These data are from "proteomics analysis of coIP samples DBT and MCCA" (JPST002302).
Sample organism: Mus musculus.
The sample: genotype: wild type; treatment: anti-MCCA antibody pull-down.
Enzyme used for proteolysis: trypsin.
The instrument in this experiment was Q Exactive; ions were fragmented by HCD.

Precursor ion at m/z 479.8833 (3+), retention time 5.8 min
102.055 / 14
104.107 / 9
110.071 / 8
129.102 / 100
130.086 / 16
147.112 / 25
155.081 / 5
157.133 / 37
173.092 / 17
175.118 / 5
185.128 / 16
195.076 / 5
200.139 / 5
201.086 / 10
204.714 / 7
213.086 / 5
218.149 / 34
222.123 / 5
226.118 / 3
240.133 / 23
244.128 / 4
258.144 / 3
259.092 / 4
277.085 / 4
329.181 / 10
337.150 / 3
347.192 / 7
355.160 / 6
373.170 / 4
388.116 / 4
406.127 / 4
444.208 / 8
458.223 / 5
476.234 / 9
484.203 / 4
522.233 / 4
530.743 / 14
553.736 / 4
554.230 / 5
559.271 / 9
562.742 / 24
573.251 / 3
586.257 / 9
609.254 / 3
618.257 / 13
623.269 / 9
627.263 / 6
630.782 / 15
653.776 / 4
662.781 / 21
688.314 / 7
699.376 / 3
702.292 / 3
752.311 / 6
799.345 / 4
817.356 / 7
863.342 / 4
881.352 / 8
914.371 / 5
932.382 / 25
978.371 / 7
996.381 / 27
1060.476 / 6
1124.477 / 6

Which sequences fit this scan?
  LAEKDEEM[+15.9949]EQ[+0.9840]AK (0.99)

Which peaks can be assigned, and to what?
147.112: y1
218.149: y2
347.192: y3
476.234: y4
623.269: y5
752.311: y6
881.352: y7
996.381: y8
1124.477: y9
562.742: y9++
627.263: y10++
662.781: y11++
185.128: b2
129.102: y1-H2O
130.086: y1-NH3
200.139: y2-H2O
329.181: y3-H2O
458.223: y4-H2O
559.271: y5-CH4SO
688.314: y6-CH4SO
817.356: y7-CH4SO
863.342: y7-H2O
932.382: y8-CH4SO
978.371: y8-H2O
1060.476: y9-CH4SO
530.743: y9-CH4SO++
553.736: y9-H2O++
554.230: y9-NH3++
618.257: y10-H2O++
630.782: y11-CH4SO++
653.776: y11-H2O++
157.133: a2
173.092: AE-CO internal
201.086: AE internal
240.133: EK-H2O internal
244.128: KD internal
258.144: EK internal
259.092: EE internal
277.085: EM[+15.9949] internal
355.160: EKD-H2O internal
373.170: EKD internal
388.116: EEM[+15.9949]-H2O internal
406.127: EEM[+15.9949] internal
444.208: AEKD internal
102.055: immonium E